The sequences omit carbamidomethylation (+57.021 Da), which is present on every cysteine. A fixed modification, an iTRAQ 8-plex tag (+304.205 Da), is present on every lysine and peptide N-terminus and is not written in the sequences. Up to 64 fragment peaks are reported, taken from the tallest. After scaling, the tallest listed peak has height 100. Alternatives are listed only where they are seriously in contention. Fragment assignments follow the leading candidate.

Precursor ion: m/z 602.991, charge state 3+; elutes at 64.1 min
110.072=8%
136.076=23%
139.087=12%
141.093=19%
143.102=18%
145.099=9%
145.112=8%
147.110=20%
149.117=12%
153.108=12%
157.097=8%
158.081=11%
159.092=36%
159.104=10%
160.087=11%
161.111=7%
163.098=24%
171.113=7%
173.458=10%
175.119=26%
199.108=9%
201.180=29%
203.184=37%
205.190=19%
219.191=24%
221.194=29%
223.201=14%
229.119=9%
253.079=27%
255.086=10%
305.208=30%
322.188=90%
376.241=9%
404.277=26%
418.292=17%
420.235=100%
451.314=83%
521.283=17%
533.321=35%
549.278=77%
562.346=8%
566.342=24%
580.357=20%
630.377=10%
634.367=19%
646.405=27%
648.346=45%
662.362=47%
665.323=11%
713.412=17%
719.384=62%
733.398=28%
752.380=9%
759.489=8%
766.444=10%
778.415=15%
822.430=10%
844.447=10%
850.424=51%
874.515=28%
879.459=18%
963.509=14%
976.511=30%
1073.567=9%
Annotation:
451.31,y1 +K
566.34,y2 +D
713.41,y3 +F
844.45,y4 +M
404.28,b1 +V
533.32,b2 +E
648.35,b3 +D
719.38,b4 +A
850.42,b5 +M
963.51,b6 +L
822.43,a5
Best candidate: VEDAMLMFDK
Match probability: 0.99
Modifications: only the fixed ones; Chemical formula: C66[13C]14H131N17[15N]2O23S2; Intensity explained: 25%; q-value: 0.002; Neutral mass: 1805.951 Da; Order taken from the database: none

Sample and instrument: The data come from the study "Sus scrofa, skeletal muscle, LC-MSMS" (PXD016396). Origin (species): Sus scrofa domesticus. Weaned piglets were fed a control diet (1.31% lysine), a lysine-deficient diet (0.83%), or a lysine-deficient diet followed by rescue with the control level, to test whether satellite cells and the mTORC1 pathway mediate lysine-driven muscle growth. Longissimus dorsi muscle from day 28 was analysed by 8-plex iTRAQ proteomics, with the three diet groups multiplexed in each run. The sample: run type: fraction series; strain: Duroc x Landrace x Large White crossbred; material: longissimus dorsi skeletal muscle; multiplexed diets: control (1.31% lysine), lysine deficiency (0.83% lysine), lysine rescue, pooled reference; fraction: 12. Proteolytic enzyme: trypsin. MS2 spectra: HCD, acquired on Orbitrap Fusion.